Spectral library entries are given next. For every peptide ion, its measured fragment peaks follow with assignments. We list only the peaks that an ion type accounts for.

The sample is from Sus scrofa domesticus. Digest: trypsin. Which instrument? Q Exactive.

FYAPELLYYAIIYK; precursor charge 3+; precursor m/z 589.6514
120.0807 21 imm(F)
129.1024 9 y(1)-H2O
130.0865 4 y(1)-NH3
136.0755 100 imm(Y)
147.1124 11 y(1)
169.0972 4 internal-AP
185.1280 5 internal-AI
199.1076 4 internal-PE-CO
227.1024 26 internal-PE
235.1070 8 internal-YA
249.1591 7 internal-LY-CO
277.1547 5 internal-LY
283.1435 10 a(2)
298.1390 7 internal-APE
298.2117 5 internal-AII
299.1391 7 internal-YY-CO
310.1756 24 y(2)
311.1381 8 b(2)
327.1327 7 internal-YY
340.1861 22 internal-PEL
348.1911 12 internal-YAI
382.1772 7 b(3)
398.1692 15 internal-YYA
423.2600 11 y(3)
461.2730 4 internal-YAII
511.2538 8 internal-LYYA
536.3456 6 y(4)
607.3806 11 y(5)
608.2682 4 b(5)
721.3505 5 b(6)
770.4435 14 y(6)
933.5013 7 y(7)
Conf.: 0.99

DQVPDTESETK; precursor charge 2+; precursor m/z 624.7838
129.1023 5 y(1)-H2O
147.1132 1 y(1)
199.0713 3 internal-DT-H2O
213.0870 7 internal-PD
216.0979 7 a(2)
217.0812 1 internal-DT
226.0821 9 b(2)-H2O
227.0660 19 b(2)-NH3
244.0925 100 b(2)
248.1606 7 y(2)
296.1241 3 internal-PDT-H2O
314.1343 5 internal-PDT
318.1285 1 internal-TES
343.1597 4 b(3)
359.1920 3 y(3)-H2O
443.1755 7 internal-PDTE
446.2199 1 y(4)-H2O
453.7052 6 y(8)++
464.2347 12 y(4)
530.2084 4 internal-PDTES
593.2758 3 y(5)
659.2540 5 internal-PDTESE
694.3243 13 y(6)
809.3502 7 y(7)
888.4006 5 y(8)-H2O
906.4045 52 y(8)
1005.4804 6 y(9)
Conf.: 0.99

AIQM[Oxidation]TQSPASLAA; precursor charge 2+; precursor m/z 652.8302
101.0714 41 imm(Q)
157.1337 56 a(2)
161.0922 67 y(2)
185.1281 53 b(2)
238.1187 100 internal-SPA-H2O
256.1288 39 internal-SPA
313.1871 41 b(3)
359.1367 18 internal-QM[Oxidation]T-H2O
377.1491 18 internal-QM[Oxidation]T
460.2236 26 b(4)
561.2665 22 b(5)
644.3123 16 p-NH3++
689.3242 27 b(6)
758.3497 52 b(7)-H2O
759.3351 22 b(7)-NH3
776.3618 80 b(7)
944.4525 16 b(9)
1013.4628 30 b(10)-H2O
Conf.: 0.99